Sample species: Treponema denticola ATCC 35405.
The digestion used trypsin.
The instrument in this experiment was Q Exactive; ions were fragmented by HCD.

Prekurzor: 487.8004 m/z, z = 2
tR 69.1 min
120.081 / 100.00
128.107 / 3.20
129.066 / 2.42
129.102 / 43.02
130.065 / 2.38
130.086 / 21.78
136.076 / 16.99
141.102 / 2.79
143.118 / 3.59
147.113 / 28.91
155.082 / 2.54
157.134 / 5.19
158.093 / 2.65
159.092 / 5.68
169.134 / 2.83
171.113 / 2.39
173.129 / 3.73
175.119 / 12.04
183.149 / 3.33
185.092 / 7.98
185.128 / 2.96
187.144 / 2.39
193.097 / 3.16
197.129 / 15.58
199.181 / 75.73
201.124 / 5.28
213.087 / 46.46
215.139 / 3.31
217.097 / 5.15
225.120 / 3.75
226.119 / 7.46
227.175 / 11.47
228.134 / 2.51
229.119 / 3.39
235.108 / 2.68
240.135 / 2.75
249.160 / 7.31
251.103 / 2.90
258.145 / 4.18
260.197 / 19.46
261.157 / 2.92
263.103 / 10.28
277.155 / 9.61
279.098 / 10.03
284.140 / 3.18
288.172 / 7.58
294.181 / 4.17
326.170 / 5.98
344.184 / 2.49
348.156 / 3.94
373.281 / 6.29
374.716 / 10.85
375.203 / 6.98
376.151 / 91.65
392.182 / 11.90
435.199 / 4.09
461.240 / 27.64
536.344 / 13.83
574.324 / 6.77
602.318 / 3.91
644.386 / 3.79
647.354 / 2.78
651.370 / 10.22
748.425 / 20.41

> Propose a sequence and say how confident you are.
LLPDYLIK
Conf.: high, 99%

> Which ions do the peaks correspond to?
y(1) +K = 147.113, y(2) +I = 260.197, y(3) +L = 373.281, y(4) +Y = 536.344, y(5) +D = 651.370, y(6) +P = 748.425, y(6)++ = 374.716, b(2) +LL = 227.175, b(5) +PDY = 602.318, y(1)-H2O = 129.102, y(1)-NH3 = 130.086, a(2) = 199.181, a(5) = 574.324, int LPD = 326.170, int PDY = 376.151, int DYL = 392.182, immonium Y = 136.076

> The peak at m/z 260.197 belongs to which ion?
Identity of m/z 260.197: y(2) - the last 2 residues (IK), charge 1+.

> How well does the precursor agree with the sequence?
The error is +1.5 ppm relative to the theoretical m/z of 487.7997.

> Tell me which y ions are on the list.
y1, y2, y3, y4, y5 and y6.

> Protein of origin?
histidine kinase (TDE_2502, Q73JV9), residues 43 to 50.